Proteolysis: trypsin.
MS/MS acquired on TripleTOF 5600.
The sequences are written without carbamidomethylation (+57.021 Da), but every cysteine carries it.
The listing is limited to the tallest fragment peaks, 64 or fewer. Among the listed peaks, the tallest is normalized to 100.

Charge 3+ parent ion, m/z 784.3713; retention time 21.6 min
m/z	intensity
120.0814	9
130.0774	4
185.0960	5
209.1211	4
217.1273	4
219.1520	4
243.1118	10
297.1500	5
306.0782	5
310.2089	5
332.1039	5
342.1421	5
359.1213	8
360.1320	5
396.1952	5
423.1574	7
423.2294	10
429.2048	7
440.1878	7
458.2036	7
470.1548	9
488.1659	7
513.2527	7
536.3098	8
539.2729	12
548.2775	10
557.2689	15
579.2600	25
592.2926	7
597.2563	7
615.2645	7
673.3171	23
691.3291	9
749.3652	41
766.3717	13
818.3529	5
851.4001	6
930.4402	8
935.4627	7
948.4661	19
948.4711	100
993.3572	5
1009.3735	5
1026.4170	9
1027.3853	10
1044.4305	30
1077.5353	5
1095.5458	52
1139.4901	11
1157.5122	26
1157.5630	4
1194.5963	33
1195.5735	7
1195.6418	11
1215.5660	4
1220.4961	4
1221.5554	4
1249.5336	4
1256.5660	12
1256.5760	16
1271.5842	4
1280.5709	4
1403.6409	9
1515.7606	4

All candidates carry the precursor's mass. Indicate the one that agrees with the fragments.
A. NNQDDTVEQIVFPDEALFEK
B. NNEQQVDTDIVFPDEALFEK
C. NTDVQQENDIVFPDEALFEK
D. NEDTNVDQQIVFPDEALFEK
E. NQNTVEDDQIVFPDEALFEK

Choice E, NQNTVEDDQIVFPDEALFEK.

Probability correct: 99%
Peaks accounted for: y9 1095.55, y10 1194.60, b9 1044.43, b10 1157.51, internal-PDEALF 673.32, y8 948.47, b11 1256.58, b5 557.27, y9-H2O^2+ 539.27, b10-H2O 1139.49, y9^2+ 548.28, b2 243.11, y3 423.23, b9-NH3 1027.39, b9-H2O 1026.42, Imm-F 120.08, b12 1403.64, internal-DDQ 359.12, y4 536.31, y8-H2O 930.44, internal-EDDQ 488.17, b4-H2O 440.19, b4 458.20, y7 851.40, y9-H2O 1077.54